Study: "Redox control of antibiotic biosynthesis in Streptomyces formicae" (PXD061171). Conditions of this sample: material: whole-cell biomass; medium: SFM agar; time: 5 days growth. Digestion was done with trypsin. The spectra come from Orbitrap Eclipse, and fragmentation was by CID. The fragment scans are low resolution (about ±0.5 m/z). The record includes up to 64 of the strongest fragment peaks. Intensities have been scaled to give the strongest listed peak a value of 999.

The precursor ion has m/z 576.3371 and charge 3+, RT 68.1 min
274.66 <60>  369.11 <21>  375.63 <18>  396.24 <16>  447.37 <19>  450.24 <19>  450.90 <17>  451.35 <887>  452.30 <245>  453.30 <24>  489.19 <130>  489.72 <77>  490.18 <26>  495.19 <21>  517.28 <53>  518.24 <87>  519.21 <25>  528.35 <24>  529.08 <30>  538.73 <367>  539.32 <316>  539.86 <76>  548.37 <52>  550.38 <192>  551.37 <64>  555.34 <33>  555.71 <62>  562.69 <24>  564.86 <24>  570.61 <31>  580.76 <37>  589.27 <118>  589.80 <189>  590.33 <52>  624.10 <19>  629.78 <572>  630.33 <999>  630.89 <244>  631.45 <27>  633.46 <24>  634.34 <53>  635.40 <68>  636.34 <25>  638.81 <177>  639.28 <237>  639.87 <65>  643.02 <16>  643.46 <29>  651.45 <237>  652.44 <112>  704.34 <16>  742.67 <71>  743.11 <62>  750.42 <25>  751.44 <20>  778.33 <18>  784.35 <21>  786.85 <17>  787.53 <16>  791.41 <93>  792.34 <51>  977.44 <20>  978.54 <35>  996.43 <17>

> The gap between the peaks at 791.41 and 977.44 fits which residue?
Gap 186.03: tryptophan (W), residue mass 186.08.

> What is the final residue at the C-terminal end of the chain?
Lysine, symbol K.

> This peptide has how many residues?
The peptide is 10 residues long.

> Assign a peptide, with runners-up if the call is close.
(+304.21)-TGQAEWVTVK(+304.21)
Confidence in the match: 99%

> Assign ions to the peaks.
- 451.35: y1
- 452.30: y1 13C
- 489.19: b6^2
- 538.73: b7^2
- 550.38: y2
- 551.37: y2 13C
- 589.80: b8^2
- 629.78: b9-H2O^2
- 639.28: b9^2
- 651.45: y3
- 652.44: y3 13C
- 750.42: y4
- 791.41: b5
- 792.34: b5 13C
- 977.44: b6